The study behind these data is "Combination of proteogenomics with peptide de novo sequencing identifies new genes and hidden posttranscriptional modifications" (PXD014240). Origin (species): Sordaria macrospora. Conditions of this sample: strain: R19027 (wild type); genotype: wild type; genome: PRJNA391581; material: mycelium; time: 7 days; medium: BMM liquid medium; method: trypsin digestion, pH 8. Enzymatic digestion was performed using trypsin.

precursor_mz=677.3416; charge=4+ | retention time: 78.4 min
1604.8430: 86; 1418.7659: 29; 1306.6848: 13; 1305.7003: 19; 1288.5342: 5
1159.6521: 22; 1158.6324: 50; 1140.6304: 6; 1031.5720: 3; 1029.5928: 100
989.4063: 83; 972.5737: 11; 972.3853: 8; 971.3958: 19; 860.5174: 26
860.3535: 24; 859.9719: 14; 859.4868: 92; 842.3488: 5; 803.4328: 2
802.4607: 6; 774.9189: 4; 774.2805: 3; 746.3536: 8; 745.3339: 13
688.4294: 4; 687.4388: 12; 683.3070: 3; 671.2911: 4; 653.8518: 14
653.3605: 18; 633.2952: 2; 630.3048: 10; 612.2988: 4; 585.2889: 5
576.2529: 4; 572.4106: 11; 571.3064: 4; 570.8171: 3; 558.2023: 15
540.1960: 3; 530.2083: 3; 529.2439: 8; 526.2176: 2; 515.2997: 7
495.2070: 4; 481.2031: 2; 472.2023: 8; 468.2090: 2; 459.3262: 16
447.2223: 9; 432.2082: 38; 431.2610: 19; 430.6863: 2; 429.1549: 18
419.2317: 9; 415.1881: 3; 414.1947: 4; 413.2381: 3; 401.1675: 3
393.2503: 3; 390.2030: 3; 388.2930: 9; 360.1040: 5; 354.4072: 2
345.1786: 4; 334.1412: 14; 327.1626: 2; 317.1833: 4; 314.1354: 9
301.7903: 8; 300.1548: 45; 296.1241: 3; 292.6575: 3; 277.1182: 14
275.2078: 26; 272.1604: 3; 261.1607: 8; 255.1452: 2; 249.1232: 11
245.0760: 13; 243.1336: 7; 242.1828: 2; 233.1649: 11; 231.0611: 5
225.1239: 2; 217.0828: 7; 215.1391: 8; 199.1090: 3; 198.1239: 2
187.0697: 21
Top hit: SKTDPTDDELGELFEGIGDDIAIKK
Confidence in the match: 99%
Elemental formula: C117H188N28O45; Intensity explained: 81%; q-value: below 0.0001; Source protein: Maintenance of telomere capping protein 1 (SMACR_00555, A0A8S9A306); Protein positions: 69-93
Matched peaks: [(1029.5928, "y10"), (859.4868, "y8"), (1604.8430, "y15"), (989.4063, "b9"), (1158.6324, "y11"), (300.1548, "b3-NH3"), (432.2082, "b4"), (1418.7659, "y13"), (275.2078, "y2"), (860.3535, "b8"), (187.0697, "int. GE"), (1305.7003, "y12"), (971.3958, "b9-H2O"), (653.3605, "y12^2"), (459.3262, "y4"), (558.2023, "int. PTDDE"), (277.1182, "int. FE"), (334.1412, "int. FEG"), (245.0760, "int. DE"), (745.3339, "b7"), (687.4388, "y6"), (572.4106, "y5"), (249.1232, "int. FE-CO"), (972.5737, "y9"), (233.1649, "int. LF-CO"), (630.3048, "b6"), (388.2930, "y3"), (314.1354, "int. TDP"), (447.2223, "int. GELF"), (972.3853, "b9-NH3"), (261.1607, "int. LF"), (215.1391, "int. EL-CO"), (217.0828, "int. TD"), (515.2997, "y10^2"), (243.1336, "int. EL"), (1140.6304, "y11-H2O"), (802.4607, "y7"), (231.0611, "int. DD"), (842.3488, "b8-H2O"), (1288.5342, "b12"), (360.1040, "int. DDE"), (671.2911, "int. PTDDEL"), (495.2070, "b9^2"), (612.2988, "b6-H2O"), (414.1947, "b4-H2O"), (571.3064, "y11-NH3^2"), (317.1833, "b3"), (345.1786, "int. KTD"), (390.2030, "int. ELF"), (570.8171, "y11-H2O^2"), (413.2381, "int. LGEL"), (199.1090, "b2-NH3"), (296.1241, "int. TDP-H2O"), (415.1881, "b4-NH3"), (401.1675, "int. IGDD"), (198.1239, "b2-H2O"), (430.6863, "b8^2"), (225.1239, "int. EL-H2O")]